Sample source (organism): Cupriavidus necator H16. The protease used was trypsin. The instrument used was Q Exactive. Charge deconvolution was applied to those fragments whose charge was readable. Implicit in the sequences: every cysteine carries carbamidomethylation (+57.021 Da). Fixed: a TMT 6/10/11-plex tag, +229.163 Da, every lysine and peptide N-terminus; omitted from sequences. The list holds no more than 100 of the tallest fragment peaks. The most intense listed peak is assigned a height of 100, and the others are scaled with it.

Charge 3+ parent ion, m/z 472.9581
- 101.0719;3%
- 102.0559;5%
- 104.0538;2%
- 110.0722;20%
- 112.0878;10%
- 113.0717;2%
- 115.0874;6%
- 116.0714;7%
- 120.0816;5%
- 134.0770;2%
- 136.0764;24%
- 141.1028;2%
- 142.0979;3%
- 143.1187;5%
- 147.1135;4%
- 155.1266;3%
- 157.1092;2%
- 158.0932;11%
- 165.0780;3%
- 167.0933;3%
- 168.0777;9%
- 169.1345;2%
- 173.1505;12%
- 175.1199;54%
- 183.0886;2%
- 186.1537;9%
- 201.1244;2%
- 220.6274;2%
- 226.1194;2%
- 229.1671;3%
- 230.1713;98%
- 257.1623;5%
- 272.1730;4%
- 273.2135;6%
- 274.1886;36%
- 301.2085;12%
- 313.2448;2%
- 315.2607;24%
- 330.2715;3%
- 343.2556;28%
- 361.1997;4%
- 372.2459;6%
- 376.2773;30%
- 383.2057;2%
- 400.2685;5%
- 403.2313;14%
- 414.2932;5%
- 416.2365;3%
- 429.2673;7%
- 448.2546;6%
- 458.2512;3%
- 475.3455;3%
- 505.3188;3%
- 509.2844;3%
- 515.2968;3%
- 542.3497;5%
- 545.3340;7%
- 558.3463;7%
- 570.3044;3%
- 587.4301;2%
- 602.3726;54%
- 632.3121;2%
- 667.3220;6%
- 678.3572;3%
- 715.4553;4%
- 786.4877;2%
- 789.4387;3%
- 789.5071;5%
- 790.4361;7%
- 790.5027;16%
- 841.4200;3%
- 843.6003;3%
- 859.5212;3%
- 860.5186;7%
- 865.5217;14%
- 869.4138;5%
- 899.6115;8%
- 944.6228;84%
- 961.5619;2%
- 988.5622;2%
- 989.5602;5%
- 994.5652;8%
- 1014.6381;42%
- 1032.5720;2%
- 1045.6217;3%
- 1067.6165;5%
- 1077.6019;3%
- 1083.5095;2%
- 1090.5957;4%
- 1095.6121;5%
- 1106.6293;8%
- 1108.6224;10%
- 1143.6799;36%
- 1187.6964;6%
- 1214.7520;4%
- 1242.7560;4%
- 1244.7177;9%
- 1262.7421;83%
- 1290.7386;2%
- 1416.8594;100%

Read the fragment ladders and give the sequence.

The 3+ precursor at m/z 472.9581 corresponds to a neutral mass of 1415.852 Da.

The y series is read from the C-terminus and starts from water plus a proton (19.018):
y1 175.1199: +156.1021 = R
y2 274.1886: +99.0687 = V
y3 403.2313: +129.0427 = E
y ion 1045.6217: +642.3904 = a gap, not read here
Spacing between the final y ion and MH+: 371.24 = tentatively A + A, after taking off the terminal +229.16

The b series goes from the N-terminus, and its starting value is a proton (1.007):
b1 301.2085: +300.2012 = A with the terminal +229.16
b2 372.2459: +71.0374 = A
b3 429.2673: +57.0214 = G
b4 542.3497: +113.0824 = L/I
b5 899.6115: +357.2618 = K(+229.16)
b6 1014.6381: +115.0266 = D
b7 1143.6799: +129.0418 = E
b8 1242.7560: +99.0761 = V
From the end of the b ladder to the whole peptide (MH+, less water): 156.09 = R

The matched peptide is AAGLKDEVR, calculated mass 1415.850 Da. The steps do not tell L from I, so the letters chosen there are not shown by the ladders.

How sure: very strong, 99%
Identified fragments:
| m/z | ion |
|---|---|
| 175.1199 | y1 |
| 274.1886 | y2 |
| 403.2313 | y3 |
| 1045.6217 | y7 |
| 301.2085 | b1 |
| 372.2459 | b2 |
| 429.2673 | b3 |
| 542.3497 | b4 |
| 899.6115 | b5 |
| 1014.6381 | b6 |
| 1143.6799 | b7 |
| 1242.7560 | b8 |
| 157.1092 | y1-H2O |
| 158.0932 | y1-NH3 |
| 257.1623 | y2-NH3 |
| 273.2135 | a1 |
| 1214.7520 | a8 |
| 1416.8594 | precursor |
| 102.0559 | immonium E |
| 112.0878 | immonium R-NH3 |
| 230.1713 | whole tag |